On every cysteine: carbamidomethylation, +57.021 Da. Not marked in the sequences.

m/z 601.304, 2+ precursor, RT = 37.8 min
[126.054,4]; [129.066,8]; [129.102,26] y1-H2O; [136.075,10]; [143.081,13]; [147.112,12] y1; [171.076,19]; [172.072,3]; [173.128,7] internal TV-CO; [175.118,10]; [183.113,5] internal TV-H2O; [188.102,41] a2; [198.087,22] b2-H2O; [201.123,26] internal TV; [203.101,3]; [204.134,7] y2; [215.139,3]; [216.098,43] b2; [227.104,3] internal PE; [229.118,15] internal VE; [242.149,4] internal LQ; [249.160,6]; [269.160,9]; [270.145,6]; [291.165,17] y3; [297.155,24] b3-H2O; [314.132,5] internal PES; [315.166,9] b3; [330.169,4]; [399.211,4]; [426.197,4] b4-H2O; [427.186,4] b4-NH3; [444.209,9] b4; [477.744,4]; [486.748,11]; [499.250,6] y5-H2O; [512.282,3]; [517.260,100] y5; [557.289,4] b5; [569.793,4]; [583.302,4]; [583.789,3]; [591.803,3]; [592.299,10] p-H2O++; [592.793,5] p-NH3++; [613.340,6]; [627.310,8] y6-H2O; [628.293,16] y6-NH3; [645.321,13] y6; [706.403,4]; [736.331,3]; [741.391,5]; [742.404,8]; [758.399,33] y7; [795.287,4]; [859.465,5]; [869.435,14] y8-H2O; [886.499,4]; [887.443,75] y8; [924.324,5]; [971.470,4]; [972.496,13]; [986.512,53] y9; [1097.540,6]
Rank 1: NTVELQPESGK 0.99
Modifications: none | Formula: C50H84N14O20 | Backbone bonds with an ion: 8 of 10 | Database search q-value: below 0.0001 | Neutral mass: 1200.593 Da | Order taken from the database: N1-T2, P7-E8

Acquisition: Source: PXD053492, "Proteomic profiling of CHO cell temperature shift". The sample material stems from Cricetulus griseus. Sample conditions: strain: CHO-K1 (monoclonal antibody producing); material: cells; medium: SFM-II; treatment: temperature shift to 31 °C. Cleavage enzyme: trypsin. The fragmentation method was HCD, and the measurements were made on Orbitrap Eclipse.